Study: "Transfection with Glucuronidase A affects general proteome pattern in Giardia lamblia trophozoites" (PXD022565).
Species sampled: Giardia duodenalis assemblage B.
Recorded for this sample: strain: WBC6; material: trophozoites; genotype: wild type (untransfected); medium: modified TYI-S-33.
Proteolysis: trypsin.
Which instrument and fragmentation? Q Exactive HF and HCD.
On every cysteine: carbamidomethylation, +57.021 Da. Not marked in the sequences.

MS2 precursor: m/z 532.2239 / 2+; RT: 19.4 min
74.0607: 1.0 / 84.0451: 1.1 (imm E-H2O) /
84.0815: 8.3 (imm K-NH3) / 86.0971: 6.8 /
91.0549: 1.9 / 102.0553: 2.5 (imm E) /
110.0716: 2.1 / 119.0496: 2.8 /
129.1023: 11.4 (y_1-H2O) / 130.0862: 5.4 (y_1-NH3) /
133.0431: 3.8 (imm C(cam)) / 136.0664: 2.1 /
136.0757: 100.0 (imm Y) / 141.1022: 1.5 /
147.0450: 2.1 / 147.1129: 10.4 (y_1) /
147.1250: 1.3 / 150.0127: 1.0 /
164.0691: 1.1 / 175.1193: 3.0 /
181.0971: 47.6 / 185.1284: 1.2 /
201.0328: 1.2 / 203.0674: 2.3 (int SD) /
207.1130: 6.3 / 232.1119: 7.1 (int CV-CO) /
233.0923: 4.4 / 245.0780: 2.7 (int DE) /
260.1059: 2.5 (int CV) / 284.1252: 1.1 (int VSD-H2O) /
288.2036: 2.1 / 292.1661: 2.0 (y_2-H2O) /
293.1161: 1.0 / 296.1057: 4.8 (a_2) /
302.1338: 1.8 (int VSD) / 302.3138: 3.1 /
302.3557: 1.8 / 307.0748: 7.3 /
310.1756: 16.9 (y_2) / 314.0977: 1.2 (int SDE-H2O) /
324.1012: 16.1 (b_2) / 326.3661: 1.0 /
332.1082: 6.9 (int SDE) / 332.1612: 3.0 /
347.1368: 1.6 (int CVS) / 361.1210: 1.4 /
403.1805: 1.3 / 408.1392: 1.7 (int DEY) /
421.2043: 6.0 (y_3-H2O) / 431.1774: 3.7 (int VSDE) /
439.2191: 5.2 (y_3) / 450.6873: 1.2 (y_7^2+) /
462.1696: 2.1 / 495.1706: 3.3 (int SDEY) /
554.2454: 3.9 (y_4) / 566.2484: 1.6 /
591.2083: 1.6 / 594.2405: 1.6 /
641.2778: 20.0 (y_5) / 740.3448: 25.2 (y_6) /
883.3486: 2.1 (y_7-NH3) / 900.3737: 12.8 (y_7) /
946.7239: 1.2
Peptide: YCVSDEYK
Confidence: high
Modifications: only the fixed ones; Chemical formula: C46H66N10O17S; Error: +0.4 ppm; Intensity explained: 71%; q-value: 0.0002; Protein match: Arginine deiminase (QR46_0147, A0A132P0G3); Protein positions: 117-124; Taxon: Giardia duodenalis; Precursor neutral mass: 1062.433 Da; Residues the ladder does not order: none